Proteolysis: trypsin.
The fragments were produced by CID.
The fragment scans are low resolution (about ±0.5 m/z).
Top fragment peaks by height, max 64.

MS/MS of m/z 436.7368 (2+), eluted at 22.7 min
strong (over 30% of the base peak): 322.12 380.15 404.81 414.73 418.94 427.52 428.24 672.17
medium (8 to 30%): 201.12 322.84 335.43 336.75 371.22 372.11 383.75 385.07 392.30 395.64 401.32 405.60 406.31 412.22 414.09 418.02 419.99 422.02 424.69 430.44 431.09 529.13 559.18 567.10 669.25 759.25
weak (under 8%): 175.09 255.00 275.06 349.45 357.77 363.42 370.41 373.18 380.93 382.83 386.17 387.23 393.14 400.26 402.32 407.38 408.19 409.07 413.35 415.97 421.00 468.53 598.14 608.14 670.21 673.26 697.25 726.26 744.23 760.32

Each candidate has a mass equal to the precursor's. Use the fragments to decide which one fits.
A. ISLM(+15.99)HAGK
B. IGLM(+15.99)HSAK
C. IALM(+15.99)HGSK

A

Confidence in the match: firm
Assigned peaks:
  201.12 b(2)
  275.06 y(3)
  336.75 y(6)(2+)
  380.15 y(7)(2+)
  412.22 y(4)
  427.52 prec-H2O(2+)
  559.18 y(5)
  598.14 b(5)
  669.25 b(6)
  670.21 b(6) isotope
  672.17 y(6)
  673.26 y(6) isotope
  726.26 b(7)
  759.25 y(7)
  760.32 y(7) isotope